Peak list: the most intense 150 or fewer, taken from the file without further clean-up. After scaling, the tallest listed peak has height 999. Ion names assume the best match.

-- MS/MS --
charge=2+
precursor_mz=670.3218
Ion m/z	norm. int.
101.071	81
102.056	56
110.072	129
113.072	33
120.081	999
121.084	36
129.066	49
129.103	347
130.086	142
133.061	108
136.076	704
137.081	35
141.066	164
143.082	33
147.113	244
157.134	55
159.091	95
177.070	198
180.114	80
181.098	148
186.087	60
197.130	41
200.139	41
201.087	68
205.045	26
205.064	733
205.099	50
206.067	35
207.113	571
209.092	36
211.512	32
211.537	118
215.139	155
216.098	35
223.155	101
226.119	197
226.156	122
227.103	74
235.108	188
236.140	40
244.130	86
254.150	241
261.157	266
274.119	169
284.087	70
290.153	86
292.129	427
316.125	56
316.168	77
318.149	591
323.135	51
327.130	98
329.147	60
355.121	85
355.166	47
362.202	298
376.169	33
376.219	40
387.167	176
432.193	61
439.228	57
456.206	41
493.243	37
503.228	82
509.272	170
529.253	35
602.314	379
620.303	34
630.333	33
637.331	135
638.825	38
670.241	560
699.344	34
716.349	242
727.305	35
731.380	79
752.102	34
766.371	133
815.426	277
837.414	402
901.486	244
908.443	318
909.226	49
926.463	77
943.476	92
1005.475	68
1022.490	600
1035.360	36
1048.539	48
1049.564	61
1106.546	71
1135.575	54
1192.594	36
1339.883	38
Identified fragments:
| m/z | ion |
|---|---|
| 147.113 | y1 |
| 261.157 | y2 |
| 362.202 | y3 |
| 509.272 | y4 |
| 637.331 | y5 |
| 766.371 | y6 |
| 837.414 | y7 |
| 908.443 | y8 |
| 1022.490 | y9 |
| 1135.575 | y10 |
| 1192.594 | y11 |
| 205.064 | b2 |
| 318.149 | b3 |
| 432.193 | b4 |
| 503.228 | b5 |
| 129.103 | y1-H2O |
| 130.086 | y1-NH3 |
| 244.130 | y2-NH3 |
| 620.303 | y5-NH3 |
| 141.066 | b2-CH4SO |
| 254.150 | b3-CH4SO |
| 439.228 | b5-CH4SO |
| 177.070 | a2 |
| 290.153 | a3 |
| 143.082 | internal-AA |
| 186.087 | internal-NA |
| 201.087 | internal-AE |
| 216.098 | internal-TN |
| 329.147 | internal-AEQ |
| 101.071 | imm(Q) |
| 102.056 | imm(E) |
| 120.081 | imm(F) |
| 121.084 | imm(F)+i |
| 206.067 | b2+i |
Rank 1: M[+15.9949]GLNAAEQFTNK - very high, 99%
Mods: oxidation on M1
Molecular formula: C56H90N16O20S
Calculated monoisotopic mass: 1338.6238 Da
Precursor mass error: +3.9 ppm
Share of listed intensity explained: 49%
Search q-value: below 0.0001
Source protein: HPr kinase/phosphorylase (hprK, O34483)
Protein positions: 287-298
Taxon: Bacillus subtilis
Residues whose order the peaks leave open: none

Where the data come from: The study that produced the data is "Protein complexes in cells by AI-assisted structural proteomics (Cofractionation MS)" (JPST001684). The sample was taken from Bacillus subtilis subsp. subtilis str. 168. The sample: strain: 168. Proteins were digested with trypsin. Measured on Q Exactive.